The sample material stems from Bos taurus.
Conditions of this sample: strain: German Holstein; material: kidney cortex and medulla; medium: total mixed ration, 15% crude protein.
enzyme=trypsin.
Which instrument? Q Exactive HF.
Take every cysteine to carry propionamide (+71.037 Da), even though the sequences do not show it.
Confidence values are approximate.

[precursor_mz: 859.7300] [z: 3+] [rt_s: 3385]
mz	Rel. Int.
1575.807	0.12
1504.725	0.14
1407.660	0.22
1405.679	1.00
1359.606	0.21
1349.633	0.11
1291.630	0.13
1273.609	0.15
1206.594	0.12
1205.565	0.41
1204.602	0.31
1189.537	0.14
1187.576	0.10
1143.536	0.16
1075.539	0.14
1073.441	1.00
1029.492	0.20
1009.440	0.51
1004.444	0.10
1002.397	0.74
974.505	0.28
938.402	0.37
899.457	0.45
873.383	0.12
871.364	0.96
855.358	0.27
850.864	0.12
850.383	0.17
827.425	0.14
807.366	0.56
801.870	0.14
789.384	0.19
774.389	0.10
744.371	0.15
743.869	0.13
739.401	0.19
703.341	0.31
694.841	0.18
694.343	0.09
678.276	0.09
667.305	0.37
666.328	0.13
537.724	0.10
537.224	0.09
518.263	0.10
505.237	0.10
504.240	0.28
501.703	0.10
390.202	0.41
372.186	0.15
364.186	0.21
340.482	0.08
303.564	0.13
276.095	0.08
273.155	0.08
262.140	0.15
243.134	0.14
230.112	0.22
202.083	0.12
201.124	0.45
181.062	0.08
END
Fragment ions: {"b2": 201.124, "internal SGG": 202.083, "y2": 262.140, "b3": 364.186, "y3-H2O": 372.186, "y3": 390.202, "y8²⁺": 501.703, "y4": 504.240, "y9²⁺": 537.224, "y9²⁺ 13C": 537.724, "y5": 667.305, "b13-H2O²⁺": 694.343, "b13²⁺": 703.341, "b14-H2O²⁺": 743.869, "b14-NH3²⁺": 744.371, "y7-CH4SO": 807.366, "y7": 871.364, "y8-CH4SO": 938.402, "b8": 974.505, "y8": 1002.397, "y9-CH4SO": 1009.440, "y9": 1073.441, "b10-NH3": 1187.576, "b10": 1204.602, "b11-H2O": 1273.609, "b11": 1291.630, "b13": 1405.679, "b14": 1504.725}
Possible identities:
* TVYLVHNFTESGGVAMGM[Oxidation]YNQDK: 0.80
* TVYLVHNFTESGGVAM[Oxidation]GMYNQDK: 0.15
The fragments leave the site open.
Taxon: Bos taurus
Precursor neutral mass: 2576.168 Da